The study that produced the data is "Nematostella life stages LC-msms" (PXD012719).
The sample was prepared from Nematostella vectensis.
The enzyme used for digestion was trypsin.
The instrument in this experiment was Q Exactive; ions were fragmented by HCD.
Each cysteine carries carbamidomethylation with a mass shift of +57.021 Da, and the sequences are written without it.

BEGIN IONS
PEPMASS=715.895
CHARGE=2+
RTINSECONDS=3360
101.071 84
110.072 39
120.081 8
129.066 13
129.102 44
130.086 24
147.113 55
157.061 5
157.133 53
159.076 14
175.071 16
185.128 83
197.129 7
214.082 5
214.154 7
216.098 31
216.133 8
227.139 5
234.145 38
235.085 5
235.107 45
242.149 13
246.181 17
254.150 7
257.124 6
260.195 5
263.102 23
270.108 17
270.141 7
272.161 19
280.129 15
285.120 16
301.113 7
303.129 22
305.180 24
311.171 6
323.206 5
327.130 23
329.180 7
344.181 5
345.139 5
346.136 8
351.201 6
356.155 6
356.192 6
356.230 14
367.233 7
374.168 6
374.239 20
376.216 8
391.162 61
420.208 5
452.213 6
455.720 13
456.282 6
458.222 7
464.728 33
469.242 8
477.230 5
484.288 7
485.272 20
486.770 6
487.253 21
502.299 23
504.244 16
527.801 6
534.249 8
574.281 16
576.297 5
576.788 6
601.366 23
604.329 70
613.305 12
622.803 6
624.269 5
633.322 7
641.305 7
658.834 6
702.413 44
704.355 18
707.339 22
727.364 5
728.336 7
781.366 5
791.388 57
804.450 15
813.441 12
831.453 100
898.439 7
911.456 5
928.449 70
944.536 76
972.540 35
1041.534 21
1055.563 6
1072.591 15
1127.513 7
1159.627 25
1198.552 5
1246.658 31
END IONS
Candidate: IASSQIETVQQVK
Chance of being right: 99%
Runners-up: n/a
Modified residues: none
Chemical formula: C61H107N17O22
Theoretical neutral mass: 1429.7777 Da
Explained intensity: 47%
Precursor neutral mass: 1429.775 Da
Order not fixed by the main ion series: I1-A2
Fragment ions: 101.071 = imm(Q), 129.102 = y1-H2O, 130.086 = y1-NH3, 147.113 = y1, 157.133 = a2, 185.128 = b2, 246.181 = y2, 254.150 = b3-H2O, 272.161 = b3, 285.120 = internal-SSQ-H2O, 303.129 = internal-SSQ, 311.171 = internal-SQI-H2O, 329.180 = internal-SQI, 344.181 = internal-IET, 356.192 = internal-VQQ, 356.230 = y3-H2O, 374.168 = internal-ASSQ, 374.239 = y3, 458.222 = internal-SQIE, 469.242 = b5-H2O, 484.288 = y4-H2O, 485.272 = y4-NH3, 487.253 = b5, 502.299 = y4, 527.801 = y9-H2O++, 601.366 = y5, 702.413 = y6, 813.441 = y7-H2O, 831.453 = y7, 944.536 = y8, 1055.563 = y9-NH3, 1072.591 = y9, 1159.627 = y10, 1246.658 = y11